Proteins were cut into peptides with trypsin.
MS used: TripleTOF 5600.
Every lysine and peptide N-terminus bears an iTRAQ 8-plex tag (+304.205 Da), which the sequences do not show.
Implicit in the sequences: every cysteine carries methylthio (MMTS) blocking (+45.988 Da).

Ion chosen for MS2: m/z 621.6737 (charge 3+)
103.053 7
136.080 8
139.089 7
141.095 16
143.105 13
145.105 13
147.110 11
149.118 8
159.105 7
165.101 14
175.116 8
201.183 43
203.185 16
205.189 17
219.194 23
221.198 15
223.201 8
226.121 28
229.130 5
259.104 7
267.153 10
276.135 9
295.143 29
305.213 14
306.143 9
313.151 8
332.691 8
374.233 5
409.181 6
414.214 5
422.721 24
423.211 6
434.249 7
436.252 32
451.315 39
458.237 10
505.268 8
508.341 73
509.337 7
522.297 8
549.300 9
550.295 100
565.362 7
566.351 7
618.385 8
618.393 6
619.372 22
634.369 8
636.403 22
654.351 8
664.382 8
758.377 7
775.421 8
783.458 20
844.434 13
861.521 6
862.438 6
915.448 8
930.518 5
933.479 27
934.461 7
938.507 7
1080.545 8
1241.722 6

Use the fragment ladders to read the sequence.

The uncharged mass of the precursor at m/z 621.6737 (3+) is 1861.999 Da.

y ladder from the C-terminus, baseline water + proton = 19.018:
y1 451.315: +432.297 = K(+304.21)
y2 508.341: +57.026 = G
y3 636.403: +128.062 = Q
y4 783.458: +147.055 = F
y5 930.518: +147.060 = F
MH+ exceeds the last y ion by 932.49, corresponding to an unresolved gap

b series from the N-terminal end, starting value H+ (1.007):
b1 436.252: +435.245 = M with the terminal +304.21
b2 550.295: +114.043 = N
b4 775.421: +225.126 = perhaps P + Q (order unknown)
b5 862.438: +87.017 = S
b6 933.479: +71.041 = A
b7 1080.545: +147.066 = F

Partial sequence: MN[225.126 Da]SAFFQGK.

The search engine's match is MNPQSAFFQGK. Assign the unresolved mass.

PQ accounts for the 225.126 gap (calc. 225.111).
Total: 1861.997 Da calculated, 1861.999 Da from the precursor.

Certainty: secure
Fragment annotation: int FQ at 276.135, int FF at 295.143, intact tag at 305.213, int SAF at 306.143, int PQS at 313.151, b1 at 436.252, y1 at 451.315, y2 at 508.341, a2 at 522.297, b2 at 550.295, y3-H2O at 618.385, y3-NH3 at 619.372, y3 at 636.403, b4-NH3 at 758.377, b4 at 775.421, y4 at 783.458, b5-H2O at 844.434, b5 at 862.438, b6-H2O at 915.448, y5 at 930.518, b6 at 933.479, b7 at 1080.545